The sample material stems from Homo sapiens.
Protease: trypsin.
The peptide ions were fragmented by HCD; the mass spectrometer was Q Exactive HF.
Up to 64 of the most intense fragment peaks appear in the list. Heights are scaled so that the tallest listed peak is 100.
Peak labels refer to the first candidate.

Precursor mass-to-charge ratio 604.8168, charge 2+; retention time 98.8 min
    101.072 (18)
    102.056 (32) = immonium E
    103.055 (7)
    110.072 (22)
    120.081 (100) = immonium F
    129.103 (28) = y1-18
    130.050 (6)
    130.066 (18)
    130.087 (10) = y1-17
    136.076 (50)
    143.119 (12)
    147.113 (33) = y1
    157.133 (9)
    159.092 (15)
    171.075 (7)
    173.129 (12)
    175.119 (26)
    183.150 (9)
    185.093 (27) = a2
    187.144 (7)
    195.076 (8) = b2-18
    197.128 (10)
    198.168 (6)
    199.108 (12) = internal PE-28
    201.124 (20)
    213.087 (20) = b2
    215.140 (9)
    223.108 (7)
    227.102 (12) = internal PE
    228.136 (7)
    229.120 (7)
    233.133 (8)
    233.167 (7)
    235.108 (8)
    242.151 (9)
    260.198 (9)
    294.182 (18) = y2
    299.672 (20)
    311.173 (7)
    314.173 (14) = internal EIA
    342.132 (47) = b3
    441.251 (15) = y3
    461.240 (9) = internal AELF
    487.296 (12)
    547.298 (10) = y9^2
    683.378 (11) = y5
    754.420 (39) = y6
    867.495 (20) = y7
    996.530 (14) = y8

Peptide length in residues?
Peptide length = 10 residues.

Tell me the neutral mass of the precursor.
1207.619 Da, where the mass equals 2 times (m/z − 1.00728).

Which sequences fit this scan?
DPEIAELFFK
Conf.: 99%

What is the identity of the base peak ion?
The peak at m/z 120.081 comes from immonium F, that is, the immonium ion of phenylalanine.

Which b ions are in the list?
b2 and b3.